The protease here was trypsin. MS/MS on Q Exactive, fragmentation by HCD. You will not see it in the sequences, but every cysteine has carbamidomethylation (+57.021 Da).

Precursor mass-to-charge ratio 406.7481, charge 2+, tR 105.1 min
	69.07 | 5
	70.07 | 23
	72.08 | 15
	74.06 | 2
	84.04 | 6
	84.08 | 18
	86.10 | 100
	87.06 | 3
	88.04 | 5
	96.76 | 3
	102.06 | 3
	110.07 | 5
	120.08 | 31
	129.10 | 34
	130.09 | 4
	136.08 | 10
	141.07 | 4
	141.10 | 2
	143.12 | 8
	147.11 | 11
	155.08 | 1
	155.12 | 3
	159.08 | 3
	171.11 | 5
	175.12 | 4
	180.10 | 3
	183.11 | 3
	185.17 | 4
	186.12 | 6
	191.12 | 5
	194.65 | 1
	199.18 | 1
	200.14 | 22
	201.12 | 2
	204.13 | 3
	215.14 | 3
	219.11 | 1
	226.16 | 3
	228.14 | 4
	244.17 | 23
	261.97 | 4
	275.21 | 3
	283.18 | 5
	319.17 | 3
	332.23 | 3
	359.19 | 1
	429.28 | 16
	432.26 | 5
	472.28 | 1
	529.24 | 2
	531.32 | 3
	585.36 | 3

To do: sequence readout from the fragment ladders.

A precursor at m/z 406.7481 with charge 2+ means a neutral mass of 811.482 Da.

y series, read from the C-terminus, starting from water plus a proton (19.018):
y1 147.11: +128.09 = K
y2 244.17: +97.06 = P
y3 359.19: +115.02 = D
y4 472.28: +113.09 = L/I
y5 585.36: +113.08 = L/I
Last y ion to whole peptide (MH+): 227.13 = a gap that may be A + R, or L/I + N, or Q + V (this step gives no order)

From these steps alone: {227.13}LLDPK. L = Leu or Ile.

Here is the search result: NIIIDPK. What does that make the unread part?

NI accounts for the 227.13 gap (calc. 227.127).
The whole peptide comes to 811.480 Da, against 811.482 measured.

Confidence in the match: 99%
Identified fragments:
| m/z | ion |
|---|---|
| 70.07 | Imm-P |
| 84.08 | Imm-K-NH3 |
| 86.10 | Imm-L/I |
| 87.06 | a1 |
| 88.04 | Imm-D |
| 129.10 | y1-H2O |
| 130.09 | y1-NH3 |
| 147.11 | y1 |
| 200.14 | a2 |
| 226.16 | y2-H2O |
| 228.14 | b2 |
| 244.17 | y2 |
| 359.19 | y3 |
| 472.28 | y4 |
| 585.36 | y5 |